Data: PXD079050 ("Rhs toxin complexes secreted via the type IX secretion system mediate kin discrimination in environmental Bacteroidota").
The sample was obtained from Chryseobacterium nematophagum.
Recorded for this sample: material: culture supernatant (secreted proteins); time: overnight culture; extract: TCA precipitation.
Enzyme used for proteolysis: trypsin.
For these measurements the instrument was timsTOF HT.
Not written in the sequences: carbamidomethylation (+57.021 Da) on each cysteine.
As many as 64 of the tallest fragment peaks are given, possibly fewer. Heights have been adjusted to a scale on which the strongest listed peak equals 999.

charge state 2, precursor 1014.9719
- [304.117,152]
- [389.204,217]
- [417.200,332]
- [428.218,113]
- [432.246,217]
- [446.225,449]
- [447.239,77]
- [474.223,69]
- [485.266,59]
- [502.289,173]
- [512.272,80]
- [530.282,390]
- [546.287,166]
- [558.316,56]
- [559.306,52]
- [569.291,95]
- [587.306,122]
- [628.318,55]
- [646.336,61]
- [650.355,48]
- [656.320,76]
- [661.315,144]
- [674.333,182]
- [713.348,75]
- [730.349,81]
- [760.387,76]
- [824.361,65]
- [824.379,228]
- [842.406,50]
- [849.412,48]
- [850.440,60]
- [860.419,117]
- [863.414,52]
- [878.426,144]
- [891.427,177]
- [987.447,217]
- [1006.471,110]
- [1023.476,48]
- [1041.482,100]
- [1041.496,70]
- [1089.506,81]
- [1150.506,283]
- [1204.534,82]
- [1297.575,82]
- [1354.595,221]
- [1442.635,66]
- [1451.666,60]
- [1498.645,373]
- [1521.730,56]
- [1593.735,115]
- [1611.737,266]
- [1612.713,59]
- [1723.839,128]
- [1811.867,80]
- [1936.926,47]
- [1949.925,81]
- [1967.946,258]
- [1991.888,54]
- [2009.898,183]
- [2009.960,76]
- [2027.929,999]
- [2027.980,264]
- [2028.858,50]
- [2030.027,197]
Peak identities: 432.246 y(4), 546.287 y(5), 661.315 y(6), 824.379 y(7), 987.447 y(8), 1150.506 y(9), 1297.575 y(10), 1354.595 y(11), 1498.645 y(13), 1611.737 y(14), 304.117 b(3), 417.200 b(4), 530.282 b(5), 587.306 b(6), 674.333 b(7), 878.426 b(9), 1041.496 b(10), 1593.735 y(14)-18, 512.272 b(5)-18, 569.291 b(6)-18, 656.320 b(7)-18, 713.348 b(8)-18, 860.419 b(9)-18, 1023.476 b(10)-18, 389.204 a(4), 502.289 a(5), 559.306 a(6), 646.336 a(7), 2027.929 precursor
Rank 1: TSDILGSGFYYYDNPTSK isolated at M+1
Certainty: probable
Modified residues: none
Molecular formula: C92H130N20O32
Calculated mass: 2026.9160 Da
Explained intensity: 61%
Cleavages seen: 12 of 17
Precursor neutral mass: 2027.929 Da (M+1 peak)
Order not fixed by the main ion series: T1-D3, P15-K18